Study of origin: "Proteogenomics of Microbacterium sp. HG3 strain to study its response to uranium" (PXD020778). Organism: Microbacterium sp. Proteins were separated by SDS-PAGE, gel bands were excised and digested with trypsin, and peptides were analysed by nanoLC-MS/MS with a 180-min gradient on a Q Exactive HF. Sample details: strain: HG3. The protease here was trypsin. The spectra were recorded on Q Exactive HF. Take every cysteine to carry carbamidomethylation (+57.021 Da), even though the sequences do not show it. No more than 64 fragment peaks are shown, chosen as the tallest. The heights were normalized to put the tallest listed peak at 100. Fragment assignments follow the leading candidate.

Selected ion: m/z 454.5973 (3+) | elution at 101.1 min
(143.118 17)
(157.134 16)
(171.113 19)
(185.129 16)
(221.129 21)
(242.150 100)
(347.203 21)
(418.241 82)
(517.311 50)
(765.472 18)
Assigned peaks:
143.118,internal GL-CO
157.134,internal AL-CO
171.113,internal GL
185.129,internal AL
221.129,a2
347.203,y3
418.241,y4
517.311,y5
Rank 1: TFALLEGLVATAR
Probability: 90%
Lower-ranked matches: none
PTMs: none
Molecular formula: C62H104N16O18
Calculated monoisotopic mass: 1360.7715 Da
Matched intensity: 67%
Backbone bonds with an ion: 3 of 12
Precursor neutral mass: 1360.770 Da
Order not fixed by the main ion series: T1-L8, T11-R13